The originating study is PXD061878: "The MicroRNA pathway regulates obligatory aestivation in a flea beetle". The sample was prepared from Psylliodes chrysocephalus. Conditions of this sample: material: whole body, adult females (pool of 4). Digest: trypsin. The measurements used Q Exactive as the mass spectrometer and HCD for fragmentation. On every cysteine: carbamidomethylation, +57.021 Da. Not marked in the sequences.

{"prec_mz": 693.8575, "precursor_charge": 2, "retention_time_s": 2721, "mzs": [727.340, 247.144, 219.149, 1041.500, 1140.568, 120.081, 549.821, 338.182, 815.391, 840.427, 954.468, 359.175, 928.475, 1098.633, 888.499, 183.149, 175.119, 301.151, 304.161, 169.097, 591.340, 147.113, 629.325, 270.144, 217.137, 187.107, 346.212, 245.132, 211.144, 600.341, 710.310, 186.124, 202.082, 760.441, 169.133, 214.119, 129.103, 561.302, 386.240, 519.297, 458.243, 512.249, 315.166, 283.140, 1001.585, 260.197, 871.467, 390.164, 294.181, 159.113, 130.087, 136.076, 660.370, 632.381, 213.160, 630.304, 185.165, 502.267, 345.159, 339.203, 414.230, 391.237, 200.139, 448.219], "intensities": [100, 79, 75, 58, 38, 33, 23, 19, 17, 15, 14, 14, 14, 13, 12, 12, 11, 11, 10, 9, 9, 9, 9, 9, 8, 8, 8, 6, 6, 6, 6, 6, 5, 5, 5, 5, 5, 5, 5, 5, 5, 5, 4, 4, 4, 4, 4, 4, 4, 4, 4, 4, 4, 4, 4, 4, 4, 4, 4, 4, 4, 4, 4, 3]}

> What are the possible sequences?
VFVSNIPYEYR
Chance of being right: 99%

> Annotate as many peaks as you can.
[(120.081, "F immonium"), (136.076, "Y immonium"), (175.119, "y1"), (183.149, "IP-CO internal"), (202.082, "SN internal"), (211.144, "IP internal"), (219.149, "a2"), (247.144, "b2"), (283.140, "VSN-H2O internal"), (301.151, "VSN internal"), (315.166, "SNI internal"), (338.182, "y2"), (346.212, "b3"), (390.164, "PYE internal"), (448.219, "FVSN internal"), (512.249, "y8-H2O++"), (660.370, "b6"), (710.310, "y5-NH3"), (727.340, "y5"), (840.427, "y6"), (954.468, "y7"), (1041.500, "y8"), (1140.568, "y9")]
Looks chimeric with: VSTPIQQIQMIK/2 at m/z 693.40, with y1 147.113, b2 187.107, y2 260.197, y3 391.237, y4 519.297, y5 632.381, y6 760.441, y7 888.499, y8 1001.585, y9 1098.633